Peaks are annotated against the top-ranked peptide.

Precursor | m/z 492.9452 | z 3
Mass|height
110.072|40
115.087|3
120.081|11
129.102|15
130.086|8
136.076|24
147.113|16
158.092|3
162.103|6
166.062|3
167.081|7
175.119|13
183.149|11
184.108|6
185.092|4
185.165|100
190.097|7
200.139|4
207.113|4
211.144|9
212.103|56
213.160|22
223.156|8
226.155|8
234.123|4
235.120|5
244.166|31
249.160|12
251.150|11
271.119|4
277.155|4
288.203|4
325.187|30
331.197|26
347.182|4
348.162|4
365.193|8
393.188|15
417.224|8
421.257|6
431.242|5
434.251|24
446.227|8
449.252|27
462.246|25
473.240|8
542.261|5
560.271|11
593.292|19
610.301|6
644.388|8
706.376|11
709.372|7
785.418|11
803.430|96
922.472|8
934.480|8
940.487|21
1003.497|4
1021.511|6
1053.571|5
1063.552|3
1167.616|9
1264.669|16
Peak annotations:
- y1, 147.11
- y2, 244.17
- y3, 331.20
- y4, 446.23
- y5, 593.29
- y6, 706.38
- y7, 803.43
- y8, 940.49
- y9, 1053.57
- y10, 1167.62
- y11, 1264.67
- b2, 213.16
- y1-H2O, 129.10
- y1-NH3, 130.09
- y2-H2O, 226.16
- y7-H2O, 785.42
- y8-H2O, 922.47
- a2, 185.17
- int(SP-H2O), 167.08
- int(LP-CO), 183.15
- int(PN-CO), 184.11
- int(SP), 185.09
- int(LP), 211.14
- int(PN), 212.10
- int(LH-CO), 223.16
- int(HP), 235.12
- int(LH), 251.15
- int(LPN), 325.19
- int(NLH), 365.19
- int(PNLH), 462.25
- int(PLFD), 473.24
- int(PLFDS), 560.27
- Imm-H, 110.07
- Imm-F, 120.08
First choice: VLPNLHPLFDSPK (prob. 99%)
PTMs: none
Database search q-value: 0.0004
Residues the ladder does not order: V1-L2

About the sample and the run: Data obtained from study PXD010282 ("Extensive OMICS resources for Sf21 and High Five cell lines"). The study's record names Spodoptera frugiperda and Trichoplusia ni. Conditions of this sample: strain: Sf21; material: cells; extract: tryptic peptides, high pH reversed-phase prefractionated; method: MaxQuant Andromeda peak list, HCD FTMS. Proteins were cut into peptides with trypsin. The peak lists were processed by MaxQuant, which moves fragments of known charge to their 1+ m/z.